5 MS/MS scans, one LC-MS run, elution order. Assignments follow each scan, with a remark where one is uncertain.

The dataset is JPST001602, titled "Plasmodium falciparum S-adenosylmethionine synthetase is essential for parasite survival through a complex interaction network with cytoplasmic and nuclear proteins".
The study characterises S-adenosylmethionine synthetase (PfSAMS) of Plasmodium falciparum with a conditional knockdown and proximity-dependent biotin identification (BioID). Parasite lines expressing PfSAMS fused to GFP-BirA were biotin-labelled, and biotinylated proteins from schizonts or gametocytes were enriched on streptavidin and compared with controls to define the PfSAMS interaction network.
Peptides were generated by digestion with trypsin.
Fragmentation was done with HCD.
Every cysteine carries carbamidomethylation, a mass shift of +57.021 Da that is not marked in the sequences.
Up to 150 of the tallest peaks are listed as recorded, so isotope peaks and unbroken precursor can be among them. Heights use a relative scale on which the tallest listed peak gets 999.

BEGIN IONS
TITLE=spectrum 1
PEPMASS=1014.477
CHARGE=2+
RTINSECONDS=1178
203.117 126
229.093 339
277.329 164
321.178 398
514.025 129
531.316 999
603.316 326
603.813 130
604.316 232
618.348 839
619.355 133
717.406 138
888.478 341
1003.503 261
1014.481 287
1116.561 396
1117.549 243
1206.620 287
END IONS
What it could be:
1) NNNNNNNINNGNVSPLSSK | 0.90
Share of listed intensity explained: 67%; Bonds covered: 7 of 18; Neutral mass: 2026.939 Da; Stretches of unproven order: N3-I8, G11-N12, P15-L16, S17-K19
Assigned peaks:
| m/z | ion |
|---|---|
| 229.093 | b_2 |
| 321.178 | y_3 |
| 531.316 | y_5 |
| 618.348 | y_6 |
| 619.355 | y_6 M+1 |
| 717.406 | y_7 |
| 888.478 | y_9 |
| 1014.481 | parent++ |
| 1116.561 | y_11 |

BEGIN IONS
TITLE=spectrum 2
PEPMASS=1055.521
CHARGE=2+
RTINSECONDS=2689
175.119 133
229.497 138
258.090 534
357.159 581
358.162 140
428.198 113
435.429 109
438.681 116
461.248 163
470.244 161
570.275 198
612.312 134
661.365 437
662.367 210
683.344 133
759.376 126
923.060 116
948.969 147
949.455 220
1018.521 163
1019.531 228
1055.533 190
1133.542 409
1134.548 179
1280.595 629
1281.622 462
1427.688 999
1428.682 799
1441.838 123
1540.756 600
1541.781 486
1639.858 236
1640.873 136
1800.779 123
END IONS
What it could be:
1) AAAPCVLFFDELDSIGTQR | 0.99
Share of listed intensity explained: 75%; Bonds covered: 10 of 18; Neutral mass: 2109.027 Da; Stretches of unproven order: P4-C5, E11-D13, S14-I15, G16-Q18
Assigned peaks:
| m/z | ion |
|---|---|
| 175.119 | y_1 |
| 258.090 | int PC |
| 357.159 | int PCV |
| 358.162 | int DEL |
| 428.198 | int APCV |
| 461.248 | y_4 |
| 470.244 | int PCVL |
| 570.275 | b_6 |
| 661.365 | y_6 |
| 662.367 | y_6 M+1 |
| 683.344 | b_7 |
| 759.376 | y_7-NH3 |
| 948.969 | y_16++ |
| 1018.521 | y_9 |
| 1133.542 | y_10 |
| 1134.548 | y_10 M+1 |
| 1280.595 | y_11 |
| 1427.688 | y_12 |
| 1428.682 | y_12 M+1 |
| 1540.756 | y_13 |
| 1639.858 | y_14 |
| 1640.873 | y_14 M+1 |

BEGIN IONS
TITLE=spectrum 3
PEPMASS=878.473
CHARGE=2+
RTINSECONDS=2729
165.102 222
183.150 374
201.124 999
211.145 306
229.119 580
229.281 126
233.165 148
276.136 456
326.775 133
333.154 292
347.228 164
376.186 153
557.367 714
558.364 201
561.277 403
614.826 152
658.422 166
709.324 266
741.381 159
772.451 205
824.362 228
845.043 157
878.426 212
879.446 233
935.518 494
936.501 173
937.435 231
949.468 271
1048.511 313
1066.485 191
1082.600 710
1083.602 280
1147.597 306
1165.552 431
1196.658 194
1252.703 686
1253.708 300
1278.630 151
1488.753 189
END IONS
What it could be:
1) DIFQGLFYNTPLSIK | 0.99
Share of listed intensity explained: 62%; Bonds covered: 10 of 14; Neutral mass: 1754.931 Da; Stretches of unproven order: D1-I2, P11-L12, S13-K15
Assigned peaks:
| m/z | ion |
|---|---|
| 183.150 | int PL-CO |
| 201.124 | a_2 |
| 211.145 | int PL |
| 229.119 | b_2 |
| 276.136 | int FQ |
| 333.154 | int FQG |
| 347.228 | y_3 |
| 376.186 | b_3 |
| 557.367 | y_5 |
| 561.277 | b_5 |
| 658.422 | y_6 |
| 772.451 | y_7 |
| 935.518 | y_8 |
| 1082.600 | y_9 |
| 1083.602 | y_9 M+1 |
| 1252.703 | y_11 |
| 1253.708 | y_11 M+1 |
| 1278.630 | b_11-H2O |

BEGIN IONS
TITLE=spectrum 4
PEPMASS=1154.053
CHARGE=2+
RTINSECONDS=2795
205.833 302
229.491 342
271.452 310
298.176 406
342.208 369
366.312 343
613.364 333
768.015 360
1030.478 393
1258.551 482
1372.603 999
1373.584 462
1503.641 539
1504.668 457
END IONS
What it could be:
1) TTLLDFIMGGPMGYTSTDTGTK | 0.60
Neutral mass: 2306.091 Da
Assigned peaks:
| m/z | ion |
|---|---|
| 298.176 | b_3-H2O |
| 1030.478 | y_10 |
| 1258.551 | y_12 |
| 1372.603 | y_14 |
| 1503.641 | y_15 |

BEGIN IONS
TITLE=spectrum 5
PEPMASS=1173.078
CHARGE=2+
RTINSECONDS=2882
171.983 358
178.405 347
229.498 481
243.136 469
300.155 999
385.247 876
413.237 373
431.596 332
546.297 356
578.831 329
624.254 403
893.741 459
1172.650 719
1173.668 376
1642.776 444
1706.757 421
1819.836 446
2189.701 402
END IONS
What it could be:
1) IEGIILGFDEYMNM[+15.9949]VLDQTK | 0.50
2) IEGIILGFDEYM[+15.9949]NMVLDQTK | 0.40
Neutral mass: 2344.141 Da
Assigned peaks (best match):
| m/z | ion |
|---|---|
| 243.136 | b_2 |
| 300.155 | b_3 |
| 385.247 | a_4 |
| 413.237 | b_4 |
| 1642.776 | b_14 |
| 1706.757 | y_14 |
| 1819.836 | y_15 |